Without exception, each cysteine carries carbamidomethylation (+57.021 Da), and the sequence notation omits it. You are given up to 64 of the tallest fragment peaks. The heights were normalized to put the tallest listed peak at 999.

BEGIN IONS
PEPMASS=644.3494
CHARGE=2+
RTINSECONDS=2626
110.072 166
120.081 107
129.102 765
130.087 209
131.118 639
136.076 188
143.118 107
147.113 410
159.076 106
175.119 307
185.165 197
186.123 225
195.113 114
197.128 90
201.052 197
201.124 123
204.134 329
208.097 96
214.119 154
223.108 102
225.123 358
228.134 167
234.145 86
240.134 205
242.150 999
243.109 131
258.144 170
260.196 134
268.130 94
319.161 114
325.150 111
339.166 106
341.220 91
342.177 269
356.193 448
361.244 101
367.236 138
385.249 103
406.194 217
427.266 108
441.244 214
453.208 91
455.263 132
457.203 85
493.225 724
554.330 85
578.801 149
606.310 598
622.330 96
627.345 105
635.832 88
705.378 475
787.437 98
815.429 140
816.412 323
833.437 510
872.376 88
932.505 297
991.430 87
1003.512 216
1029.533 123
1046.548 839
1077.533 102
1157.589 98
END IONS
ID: LQNVQVISSDGK
P(correct): 99%
Mods: none; Calculated monoisotopic mass: 1286.6830 Da; Backbone bonds with an ion: 10 of 11; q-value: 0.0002; Organism: Tenebrio molitor; Order taken from the database: L1-Q2
Peak labels: 129.102 [y1-H2O], 130.087 [y1-NH3], 147.113 [y1], 186.123 [y2-H2O], 201.124 [internal IS], 204.134 [y2], 214.119 [internal NV], 225.123 [b2-NH3], 228.134 [internal VQ], 242.150 [b2], 243.109 [internal QN], 319.161 [y3], 339.166 [b3-NH3], 341.220 [internal QVI], 342.177 [internal QNV], 356.193 [b3], 406.194 [y4], 427.266 [a4], 441.244 [internal NVQV], 455.263 [b4], 493.225 [y5], 578.801 [y11-H2O++], 606.310 [y6], 635.832 [p-NH3++], 705.378 [y7], 815.429 [y8-H2O], 816.412 [y8-NH3], 833.437 [y8], 932.505 [y9], 1046.548 [y10], 1157.589 [y11-NH3]

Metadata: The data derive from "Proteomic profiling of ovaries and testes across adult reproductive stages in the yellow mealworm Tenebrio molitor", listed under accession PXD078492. The sample comes from Tenebrio molitor. The study profiles the proteomes of adult yellow mealworm gonads to follow reproductive ageing. Ovaries and testes were taken from one eclosion cohort at 1, 20 and 50 days after eclosion: newly emerged adults, peak oviposition and post-peak. Digestion enzyme: trypsin. Fragmentation was carried out by HCD, with Q Exactive HF as the instrument.